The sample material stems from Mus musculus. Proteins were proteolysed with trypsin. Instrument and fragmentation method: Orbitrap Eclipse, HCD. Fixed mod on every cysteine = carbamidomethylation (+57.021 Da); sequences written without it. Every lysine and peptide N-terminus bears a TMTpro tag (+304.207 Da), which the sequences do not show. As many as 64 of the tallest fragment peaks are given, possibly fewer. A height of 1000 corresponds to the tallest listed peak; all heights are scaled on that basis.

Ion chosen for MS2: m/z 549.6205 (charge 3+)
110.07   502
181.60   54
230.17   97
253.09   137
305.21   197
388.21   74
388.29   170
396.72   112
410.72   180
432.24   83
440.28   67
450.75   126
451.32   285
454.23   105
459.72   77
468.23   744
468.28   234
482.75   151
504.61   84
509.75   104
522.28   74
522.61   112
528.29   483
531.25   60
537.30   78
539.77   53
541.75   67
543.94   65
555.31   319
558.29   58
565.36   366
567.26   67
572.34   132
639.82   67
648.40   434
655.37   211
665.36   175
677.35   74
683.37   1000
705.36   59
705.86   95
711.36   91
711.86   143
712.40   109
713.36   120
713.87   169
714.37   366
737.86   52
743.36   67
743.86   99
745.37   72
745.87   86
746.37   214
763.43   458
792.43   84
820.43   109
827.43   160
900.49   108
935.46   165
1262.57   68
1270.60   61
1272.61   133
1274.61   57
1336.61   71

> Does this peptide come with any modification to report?
Yes. The peptide carries the following: oxidation on M6.

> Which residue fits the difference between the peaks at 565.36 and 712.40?
The gap is 147.04, which matches methionine (M) with oxidation, residue mass 147.04.

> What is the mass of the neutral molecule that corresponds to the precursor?
From (m/z − 1.00728) × 3 we get 1645.840 Da.

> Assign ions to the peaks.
{"y1 +K": 451.32, "y2 +N": 565.36, "y3 +M(ox)": 712.40, "y4 +D": 827.43, "y5++ +H": 482.75, "b1 +Y": 468.28, "b2 +S": 555.31, "b3 +Q": 683.37, "b4 +H": 820.43, "b4++": 410.72, "b5 +D": 935.46, "b5++": 468.23, "b6++ +M(ox)": 541.75, "y3-CH4SO": 648.40, "y4-CH4SO": 763.43, "y5-CH4SO": 900.49, "y5-CH4SO++": 450.75, "b2-H2O": 537.30, "b3-H2O": 665.36, "b5-NH3++": 459.72, "a1": 440.28, "a3": 655.37, "a4": 792.43, "precursor-CH4SO+++": 528.29, "precursor-NH3+++": 543.94, "HD internal": 253.09, "imm. H": 110.07, "whole tag": 305.21}

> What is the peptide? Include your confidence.
YSQHDM(ox)NK 99%

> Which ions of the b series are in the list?
b1, b2, b3, b4, b5 and b6.